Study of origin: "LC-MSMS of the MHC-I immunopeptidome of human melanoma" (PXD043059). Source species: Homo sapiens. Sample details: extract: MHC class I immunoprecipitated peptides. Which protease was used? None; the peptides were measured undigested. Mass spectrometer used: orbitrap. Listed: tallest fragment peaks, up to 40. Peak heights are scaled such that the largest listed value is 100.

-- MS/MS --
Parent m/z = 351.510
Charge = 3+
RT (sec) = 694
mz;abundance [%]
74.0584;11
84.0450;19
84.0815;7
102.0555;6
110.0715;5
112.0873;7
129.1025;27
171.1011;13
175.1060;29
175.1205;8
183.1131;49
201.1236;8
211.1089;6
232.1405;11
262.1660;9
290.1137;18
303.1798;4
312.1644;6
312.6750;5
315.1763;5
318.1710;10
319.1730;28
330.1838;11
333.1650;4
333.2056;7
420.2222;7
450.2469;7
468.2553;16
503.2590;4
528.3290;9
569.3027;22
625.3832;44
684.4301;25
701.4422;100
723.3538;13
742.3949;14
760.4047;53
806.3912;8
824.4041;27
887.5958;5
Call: EVTRM[Oxidation]TSGR (confidence 99%)
PTMs: oxidation on M5
Theoretical neutral mass: 1051.5080 Da
Bond coverage: 6 of 8
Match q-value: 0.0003
Protein: Kelch-like ECH-associated protein 1 (KEAP1, Q14145)
Location: 593-601
Species: Homo sapiens
Precursor neutral mass: 1051.508 Da
Stretches of unproven order: E1-V2, R4-M5
Marked peaks: 84.0450 (imm. E-18), 102.0555 (a1), 112.0873 (imm. R-17), 175.1205 (y1), 201.1236 (a2), 211.1089 (b2-18), 232.1405 (y2), 319.1730 (y3), 420.2222 (y4), 468.2553 (b4-18), 503.2590 (y5-64), 569.3027 (b5-64), 723.3538 (y6), 760.4047 (y7-64), 806.3912 (y7-18), 824.4041 (y7)